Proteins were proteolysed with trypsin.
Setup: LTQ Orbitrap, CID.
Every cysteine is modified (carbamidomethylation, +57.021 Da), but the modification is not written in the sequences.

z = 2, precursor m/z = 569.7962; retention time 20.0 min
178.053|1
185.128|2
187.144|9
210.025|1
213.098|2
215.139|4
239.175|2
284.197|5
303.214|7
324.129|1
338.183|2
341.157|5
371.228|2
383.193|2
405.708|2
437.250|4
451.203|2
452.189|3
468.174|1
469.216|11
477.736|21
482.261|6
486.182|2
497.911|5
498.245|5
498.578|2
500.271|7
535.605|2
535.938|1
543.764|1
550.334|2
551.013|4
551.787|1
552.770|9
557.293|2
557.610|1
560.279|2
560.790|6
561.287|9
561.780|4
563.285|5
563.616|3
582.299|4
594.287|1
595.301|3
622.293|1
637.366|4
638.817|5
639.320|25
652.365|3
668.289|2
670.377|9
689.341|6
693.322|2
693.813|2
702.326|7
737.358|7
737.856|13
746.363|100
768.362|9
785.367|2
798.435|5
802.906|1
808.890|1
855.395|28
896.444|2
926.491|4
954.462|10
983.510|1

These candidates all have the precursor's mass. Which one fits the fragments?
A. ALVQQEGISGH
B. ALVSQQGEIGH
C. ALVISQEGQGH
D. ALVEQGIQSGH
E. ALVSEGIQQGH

E. Matched b and y ions per candidate: 8 for A, 10 for B, 10 for C, 8 for D and 18 for E.

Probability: 99%
Identified fragments:
b2+ 185.128
y2+ 213.098
b3+ 284.197
y3-NH3+ 324.129
y3+ 341.157
b4+ 371.228
y4-H2O+ 451.203
y4-NH3+ 452.189
y4+ 469.216
y9++ 477.736
b5-H2O+ 482.261
b5+ 500.271
b6+ 557.293
parent-H2O++ 560.790
parent-NH3++ 561.287
y5+ 582.299
y6-NH3+ 622.293
y6+ 639.320
b7-H2O+ 652.365
b7+ 670.377
y7+ 768.362
b8+ 798.435
y8+ 855.395
b9+ 926.491
y9+ 954.462
b10+ 983.510